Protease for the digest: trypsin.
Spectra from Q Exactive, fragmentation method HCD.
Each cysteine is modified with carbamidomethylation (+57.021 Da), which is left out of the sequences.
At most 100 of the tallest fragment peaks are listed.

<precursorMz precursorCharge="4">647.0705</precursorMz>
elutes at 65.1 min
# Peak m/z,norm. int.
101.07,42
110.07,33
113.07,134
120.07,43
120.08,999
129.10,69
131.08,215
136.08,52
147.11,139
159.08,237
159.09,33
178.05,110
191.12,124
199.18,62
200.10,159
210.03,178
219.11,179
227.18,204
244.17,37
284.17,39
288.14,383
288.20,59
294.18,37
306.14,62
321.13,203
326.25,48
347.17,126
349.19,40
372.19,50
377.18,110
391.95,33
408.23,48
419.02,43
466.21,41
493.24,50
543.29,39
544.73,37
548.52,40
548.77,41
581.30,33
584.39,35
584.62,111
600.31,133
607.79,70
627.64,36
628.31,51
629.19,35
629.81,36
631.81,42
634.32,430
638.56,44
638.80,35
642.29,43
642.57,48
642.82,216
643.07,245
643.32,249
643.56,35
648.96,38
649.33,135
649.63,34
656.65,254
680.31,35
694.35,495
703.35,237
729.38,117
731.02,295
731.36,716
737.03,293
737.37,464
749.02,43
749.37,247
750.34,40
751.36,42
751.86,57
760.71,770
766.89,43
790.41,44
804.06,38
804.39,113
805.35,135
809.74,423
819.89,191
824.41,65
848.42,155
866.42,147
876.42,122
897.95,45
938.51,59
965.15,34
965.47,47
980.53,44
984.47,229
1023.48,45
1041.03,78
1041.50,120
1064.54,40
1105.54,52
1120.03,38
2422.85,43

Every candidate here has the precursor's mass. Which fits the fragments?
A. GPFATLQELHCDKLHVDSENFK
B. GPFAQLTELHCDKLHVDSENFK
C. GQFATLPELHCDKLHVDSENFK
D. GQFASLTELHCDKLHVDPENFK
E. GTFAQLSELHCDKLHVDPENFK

The answer is GTFAQLSELHCDKLHVDPENFK, option E. The matched b and y ions number 4 for A, 4 for B, 8 for C, 12 for D and 22 for E.

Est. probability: 0.99
Peak identities: 147.11 [y1]; 294.18 [y2]; 408.23 [y3]; 634.32 [y5]; 848.42 [y7]; 493.24 [y8 2+]; 751.36 [y12 2+]; 819.89 [y13 2+]; 876.42 [y14 2+]; 584.62 [y14 3+]; 627.64 [y15 3+]; 984.47 [y16 2+]; 656.65 [y16 3+]; 1041.03 [y17 2+]; 694.35 [y17 3+]; 737.03 [y18 3+]; 760.71 [y19 3+]; 809.74 [y20 3+]; 159.08 [b2]; 306.14 [b3]; 377.18 [b4]; 680.31 [b12 2+]; 129.10 [y1-H2O]; 288.14 [b3-H2O]; 600.31 [b6-H2O]; 131.08 [a2]; 642.57 [parent-H2O 4+]; 642.82 [parent-NH3 4+]; 191.12 [internal-FA-CO]; 200.10 [internal-AQ]; 219.11 [internal-FA]; 347.17 [internal-FAQ]; 101.07 [immonium Q]; 110.07 [immonium H]; 120.08 [immonium F]; 643.07 [parent-NH3 4+ 13C]; 643.32 [parent-NH3 4+ 13C2]; 737.37 [y18 3+ 13C]; 751.86 [y12 2+ 13C]